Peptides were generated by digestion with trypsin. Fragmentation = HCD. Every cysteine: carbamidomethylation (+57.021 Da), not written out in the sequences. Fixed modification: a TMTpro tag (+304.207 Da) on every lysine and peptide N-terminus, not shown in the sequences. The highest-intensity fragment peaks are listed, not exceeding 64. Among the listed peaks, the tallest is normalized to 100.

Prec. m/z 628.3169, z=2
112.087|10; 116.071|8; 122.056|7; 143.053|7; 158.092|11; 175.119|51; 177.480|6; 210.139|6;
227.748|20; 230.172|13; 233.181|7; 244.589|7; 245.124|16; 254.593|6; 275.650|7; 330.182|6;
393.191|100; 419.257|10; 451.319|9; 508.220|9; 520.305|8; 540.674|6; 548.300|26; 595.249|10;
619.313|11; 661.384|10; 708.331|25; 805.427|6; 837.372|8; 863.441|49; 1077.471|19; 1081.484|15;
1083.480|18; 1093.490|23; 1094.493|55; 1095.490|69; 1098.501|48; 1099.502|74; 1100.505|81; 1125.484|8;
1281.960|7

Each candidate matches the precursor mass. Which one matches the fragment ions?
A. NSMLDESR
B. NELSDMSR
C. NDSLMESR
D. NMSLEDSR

B. b and y ions with a match: 4 for A, 10 for B, 3 for C and 4 for D.

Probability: 99%
Ions assigned: R-NH3 immonium = 112.087, y1-NH3 = 158.092, y1 = 175.119, y2-NH3 = 245.124, y3 = 393.191, b1 = 419.257, y4 = 508.220, a2 = 520.305, b2 = 548.300, y5 = 595.249, precursor-H2O++ = 619.313, b3 = 661.384, y6 = 708.331, y7 = 837.372, b5 = 863.441